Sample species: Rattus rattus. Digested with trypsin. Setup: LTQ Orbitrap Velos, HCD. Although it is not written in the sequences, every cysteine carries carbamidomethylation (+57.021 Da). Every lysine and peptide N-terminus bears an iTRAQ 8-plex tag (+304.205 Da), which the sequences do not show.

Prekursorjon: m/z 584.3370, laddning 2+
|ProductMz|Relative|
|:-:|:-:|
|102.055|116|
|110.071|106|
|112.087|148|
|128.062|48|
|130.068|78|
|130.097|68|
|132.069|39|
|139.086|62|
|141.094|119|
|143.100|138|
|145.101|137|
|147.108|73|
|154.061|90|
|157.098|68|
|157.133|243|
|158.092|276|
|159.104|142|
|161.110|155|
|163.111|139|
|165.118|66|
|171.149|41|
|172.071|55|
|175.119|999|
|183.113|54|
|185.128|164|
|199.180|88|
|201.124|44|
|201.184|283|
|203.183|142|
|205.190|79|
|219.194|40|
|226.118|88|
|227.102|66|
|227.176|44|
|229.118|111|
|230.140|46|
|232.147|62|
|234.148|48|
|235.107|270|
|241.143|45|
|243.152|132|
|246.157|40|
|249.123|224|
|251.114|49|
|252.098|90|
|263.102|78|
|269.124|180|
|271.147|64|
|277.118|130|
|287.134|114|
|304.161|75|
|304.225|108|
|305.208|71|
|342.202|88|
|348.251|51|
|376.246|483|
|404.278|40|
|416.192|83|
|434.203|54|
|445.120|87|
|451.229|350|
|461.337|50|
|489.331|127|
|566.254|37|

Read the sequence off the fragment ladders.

Taking the precursor at m/z 584.3370 with its charge of 2+, we get a neutral mass of 1166.659 Da.

y ions in order from the C-terminus, measured from water plus a proton (19.018):
y1 175.119: +156.101 = R
y2 304.161: +129.042 = E
y3 451.229: +147.068 = F
y4 566.254: +115.025 = D
The whole peptide (MH+) lies 601.41 above the last y ion, matching a stretch that the mass alone does not identify

The b ladder begins at 1.007 (a proton) and is read from the N-terminus:
b1 376.246: +375.239 = A with the terminal +304.21
b2 489.331: +113.085 = L/I

Given the precursor mass, the b ion at 489.331 and the y ion at 566.254 break bonds that are 113.09 apart: L/I

The spectrum matches ALLDFER, whose calculated mass is 1166.660 Da. These steps cannot tell L from I.

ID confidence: firm
What each peak is:
- y1, 175.119
- b1, 376.246
- y3, 451.229
- y1-17, 158.092
- immonium R-17, 112.087
- b2, 489.331
- immonium E, 102.055
- y2-17, 287.134
- int. LLD, 342.202
- y2, 304.161
- intact tag, 305.208
- y3-17, 434.203
- a1, 348.251
- a2, 461.337
- y4, 566.254